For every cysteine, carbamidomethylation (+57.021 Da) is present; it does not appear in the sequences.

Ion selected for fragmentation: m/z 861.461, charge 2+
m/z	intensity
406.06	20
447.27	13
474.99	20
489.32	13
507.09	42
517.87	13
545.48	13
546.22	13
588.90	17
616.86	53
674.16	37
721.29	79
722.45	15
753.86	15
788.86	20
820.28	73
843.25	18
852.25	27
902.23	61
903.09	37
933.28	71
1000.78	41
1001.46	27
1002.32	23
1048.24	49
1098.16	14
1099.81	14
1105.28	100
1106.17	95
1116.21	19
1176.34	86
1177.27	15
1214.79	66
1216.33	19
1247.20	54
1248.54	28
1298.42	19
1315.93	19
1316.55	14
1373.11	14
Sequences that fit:
- VDIFAAGDIVDVTGTTK | 99%
Molecular formula: C76H124N18O27
Monoisotopic mass: 1720.8883 Da
Share of listed intensity explained: 67%
Species: Trichococcus patagoniensis
Order not shown by the fragments: V1-F4, G14-K17
Fragment ions: y4+ at 406.06, b4+ at 474.99, y5+ at 507.09, b5+ at 546.22, b6+ at 616.86, b7+ at 674.16, y7+ at 721.29, y7+ isotope at 722.45, y8+ at 820.28, parent-H2O++ at 852.25, b9+ at 902.23, b9+ isotope at 903.09, y9+ at 933.28, b10+ at 1001.46, y10+ at 1048.24, y11+ at 1105.28, b11+ at 1116.21, y12+ at 1176.34, y12+ isotope at 1177.27, y13+ at 1247.20, b13-H2O+ at 1298.42, b13+ at 1316.55

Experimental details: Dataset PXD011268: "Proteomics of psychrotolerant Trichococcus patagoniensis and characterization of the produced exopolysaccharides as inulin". Sampled organism(s): Trichococcus patagoniensis. Experimental condition: strain: DSM 18806T; material: cells; treatment: growth at 30 °C; extract: French press lysate, in-gel tryptic digest; fraction: gel slice d. The protease here was trypsin. The mass spectrometer used was LTQ Orbitrap, with CID as the fragmentation method. Fragments were measured at unit resolution, so match them within 0.5 m/z.